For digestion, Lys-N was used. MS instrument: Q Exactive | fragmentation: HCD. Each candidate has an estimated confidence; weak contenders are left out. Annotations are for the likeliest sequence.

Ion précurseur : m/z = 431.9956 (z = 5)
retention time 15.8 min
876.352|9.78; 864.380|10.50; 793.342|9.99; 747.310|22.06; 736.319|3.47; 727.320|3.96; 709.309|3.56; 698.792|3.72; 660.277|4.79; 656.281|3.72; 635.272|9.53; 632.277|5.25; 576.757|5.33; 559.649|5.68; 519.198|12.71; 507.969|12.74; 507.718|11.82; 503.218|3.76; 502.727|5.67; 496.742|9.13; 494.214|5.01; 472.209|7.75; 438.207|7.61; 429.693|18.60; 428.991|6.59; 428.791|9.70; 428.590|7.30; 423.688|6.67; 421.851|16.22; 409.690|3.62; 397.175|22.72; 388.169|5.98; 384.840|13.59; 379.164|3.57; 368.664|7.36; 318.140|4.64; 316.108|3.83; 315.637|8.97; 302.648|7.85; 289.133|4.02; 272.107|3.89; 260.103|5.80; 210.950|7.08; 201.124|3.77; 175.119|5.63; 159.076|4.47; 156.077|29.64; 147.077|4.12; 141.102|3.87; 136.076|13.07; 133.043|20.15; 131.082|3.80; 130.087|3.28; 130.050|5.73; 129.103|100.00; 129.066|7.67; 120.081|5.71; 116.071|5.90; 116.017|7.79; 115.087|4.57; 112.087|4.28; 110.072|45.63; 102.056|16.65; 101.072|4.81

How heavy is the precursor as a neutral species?
M = (m/z − 1.00728) × 5 = 2154.942 Da.

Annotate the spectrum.
156.077 y1, 316.108 y2, 472.209 y3, 635.272 y4, 318.140 y4++, 736.319 y5, 368.664 y5++, 793.342 y6, 397.175 y6++, 864.380 y7, 496.742 y8++, 576.757 y9++, 384.840 y9+++, 698.792 y11++, 438.207 b7++, 502.727 b8++, 388.169 y6-H2O++, 423.688 y7-H2O++, 632.277 y10-H2O++, 315.637 b5-NH3++, 429.693 b7-NH3++, 494.214 b8-NH3++, 428.590 p-NH3^5, 101.072 int AG-CO, 129.066 int AG, 131.082 int GT-CO, 159.076 int GT, 289.133 int C[Carbamidomethyl]K, 519.198 int SC[Carbamidomethyl]RD, 102.056 Imm-E, 110.072 Imm-H, 112.087 Imm-R-NH3, 133.043 Imm-C(cam), 136.076 Imm-Y, 428.791 p-NH3^5 isotope, 428.991 p-NH3^5 2nd isotope

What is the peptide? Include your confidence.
{"KSC[Carbamidomethyl]RDIDEC[Carbamidomethyl]KAGTYRC[Carbamidomethyl]H": 0.98}

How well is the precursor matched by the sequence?
Error in ppm: +2.7 (calculated m/z 431.9944).

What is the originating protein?
Adhesion protein 1 (A0A411ACX2), residues 4080 to 4096 (not unique: other genes encoding it, 4).

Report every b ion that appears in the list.
b7 and b8.